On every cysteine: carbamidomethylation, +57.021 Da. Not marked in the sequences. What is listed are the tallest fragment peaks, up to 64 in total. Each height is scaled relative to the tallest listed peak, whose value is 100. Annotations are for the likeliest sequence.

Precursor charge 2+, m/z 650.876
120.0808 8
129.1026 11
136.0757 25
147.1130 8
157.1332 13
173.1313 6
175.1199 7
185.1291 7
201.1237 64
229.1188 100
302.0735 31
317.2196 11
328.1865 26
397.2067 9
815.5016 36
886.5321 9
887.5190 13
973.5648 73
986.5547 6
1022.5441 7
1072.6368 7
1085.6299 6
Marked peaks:
129.1026 → y1-H2O
147.1130 → y1
201.1237 → a2
229.1188 → b2
317.2196 → y3
328.1865 → b3
397.2067 → b4-H2O
815.5016 → y8
886.5321 → y9
973.5648 → y10
1072.6368 → y11
Sequence: DLVSAGSQIIGIK [high, 99%]
Chemical formula: C57H101N15O19 | Source protein: Pyruvate carboxylase (BSQ49_07335, A0A3Q8CDK1) | Observed mass: 1299.737 Da | Residues whose order the peaks leave open: D1-L2, G6-I10, G11-I12

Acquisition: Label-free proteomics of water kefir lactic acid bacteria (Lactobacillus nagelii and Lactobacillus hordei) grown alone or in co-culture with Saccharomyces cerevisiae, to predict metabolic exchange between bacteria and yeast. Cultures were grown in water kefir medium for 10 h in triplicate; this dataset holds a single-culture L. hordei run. The sample: organism: Liquorilactobacillus hordei; strain: TMW 1.1822; material: whole culture cells; treatment: none (single culture); time: 10 hour; medium: water kefir medium. The digesting enzyme was trypsin. Spectra from Q Exactive HF, fragmentation method HCD.